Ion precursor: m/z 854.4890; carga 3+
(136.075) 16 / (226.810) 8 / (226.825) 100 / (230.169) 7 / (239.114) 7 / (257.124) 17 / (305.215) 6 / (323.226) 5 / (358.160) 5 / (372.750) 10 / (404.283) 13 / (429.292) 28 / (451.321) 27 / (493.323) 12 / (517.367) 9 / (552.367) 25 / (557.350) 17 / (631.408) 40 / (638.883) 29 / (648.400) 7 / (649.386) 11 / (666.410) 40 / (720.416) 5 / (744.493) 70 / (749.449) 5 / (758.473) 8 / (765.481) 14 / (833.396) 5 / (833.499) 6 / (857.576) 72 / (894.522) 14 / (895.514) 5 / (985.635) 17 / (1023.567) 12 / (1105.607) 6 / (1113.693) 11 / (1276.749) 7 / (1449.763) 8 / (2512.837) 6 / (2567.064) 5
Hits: {"(+304.21)-VLNLIQQYYVEEVNTK(+304.21)": "firm"}
Elemental formula: C105[13C]14H191N23[15N]4O34
Mass error: +2.1 ppm
Backbone bonds with an ion: 14 of 15
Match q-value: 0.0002
Measured neutral mass: 2560.445 Da
Stretches of unproven order: Y9-V10
Marked peaks:
451.321 y1
552.367 y2
666.410 y3
765.481 y4
894.522 y5
1023.567 y6
404.283 b1
517.367 b2
631.408 b3
744.493 b4
857.576 b5
985.635 b6
1113.693 b7
1276.749 b8
648.400 y3-H2O
649.386 y3-NH3
1105.607 y7-NH3
257.124 QQ internal
358.160 VEE internal
136.075 Imm-Y
305.215 cleaved tag

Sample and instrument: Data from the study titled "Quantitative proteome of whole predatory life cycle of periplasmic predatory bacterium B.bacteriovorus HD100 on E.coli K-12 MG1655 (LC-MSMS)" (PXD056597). This sample is of Bdellovibrio bacteriovorus HD100 origin. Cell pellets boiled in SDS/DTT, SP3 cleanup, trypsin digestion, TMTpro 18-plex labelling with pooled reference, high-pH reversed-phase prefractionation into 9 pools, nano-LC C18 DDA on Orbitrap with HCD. Experimental condition: strain: HD100 and K-12 MG1655; material: cell pellet; genotype: wild type; medium: Ca/HEPES buffer. Digestion protease: trypsin. What were the spectra measured on? Orbitrap Fusion Lumos.